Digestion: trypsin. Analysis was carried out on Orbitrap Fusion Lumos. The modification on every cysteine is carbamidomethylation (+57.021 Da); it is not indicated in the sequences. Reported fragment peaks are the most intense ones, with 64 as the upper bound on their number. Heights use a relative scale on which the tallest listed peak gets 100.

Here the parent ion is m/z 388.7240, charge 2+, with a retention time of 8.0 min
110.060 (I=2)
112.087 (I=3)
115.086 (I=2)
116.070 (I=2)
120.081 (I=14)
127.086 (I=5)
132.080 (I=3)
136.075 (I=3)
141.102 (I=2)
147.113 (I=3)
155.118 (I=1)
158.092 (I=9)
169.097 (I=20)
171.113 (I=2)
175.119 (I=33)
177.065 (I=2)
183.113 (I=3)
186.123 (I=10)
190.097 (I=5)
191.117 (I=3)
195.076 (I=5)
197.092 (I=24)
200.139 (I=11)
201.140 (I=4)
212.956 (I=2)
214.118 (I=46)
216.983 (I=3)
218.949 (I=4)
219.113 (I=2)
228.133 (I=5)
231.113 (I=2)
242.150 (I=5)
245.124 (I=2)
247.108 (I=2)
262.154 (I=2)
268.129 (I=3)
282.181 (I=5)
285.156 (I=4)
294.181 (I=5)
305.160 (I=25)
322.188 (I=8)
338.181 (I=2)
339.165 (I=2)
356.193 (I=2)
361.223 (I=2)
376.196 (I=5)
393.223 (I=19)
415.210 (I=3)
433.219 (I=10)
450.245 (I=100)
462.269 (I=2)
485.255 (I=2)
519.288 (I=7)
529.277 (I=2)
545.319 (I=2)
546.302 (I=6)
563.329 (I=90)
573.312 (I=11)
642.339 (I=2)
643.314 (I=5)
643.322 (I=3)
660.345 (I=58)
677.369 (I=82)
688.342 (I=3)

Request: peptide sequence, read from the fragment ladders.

Precursor record: m/z 388.7240 | charge 2+ | neutral mass 775.433 Da.

y series, read from the C-terminus, beginning at water plus a proton (19.018):
y1 175.119: +156.101 = R
y2 322.188: +147.069 = F
y3 393.223: +71.035 = A
y4 450.245: +57.022 = G
y5 563.329: +113.084 = L/I
y6 677.369: +114.040 = N
From the final y ion to the whole peptide (MH+): 99.07 = V

The peptide that matches is VNLGAFR, with a calculated mass of 775.434 Da. The ladders do not distinguish L from I.

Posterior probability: 99%
Fragment matches:
m/z 175.119: y1+
m/z 322.188: y2+
m/z 393.223: y3+
m/z 450.245: y4+
m/z 563.329: y5+
m/z 677.369: y6+
m/z 214.118: b2+
m/z 158.092: y1-NH3+
m/z 305.160: y2-NH3+
m/z 376.196: y3-NH3+
m/z 433.219: y4-NH3+
m/z 546.302: y5-NH3+
m/z 660.345: y6-NH3+
m/z 197.092: b2-NH3+
m/z 186.123: a2+
m/z 171.113: internal-LG
m/z 191.117: internal-AF-CO
m/z 200.139: internal-NL-CO
m/z 219.113: internal-AF
m/z 228.133: internal-NL
m/z 242.150: internal-LGA
m/z 285.156: internal-NLG
m/z 356.193: internal-NLGA
m/z 112.087: R-NH3 immonium
m/z 120.081: F immonium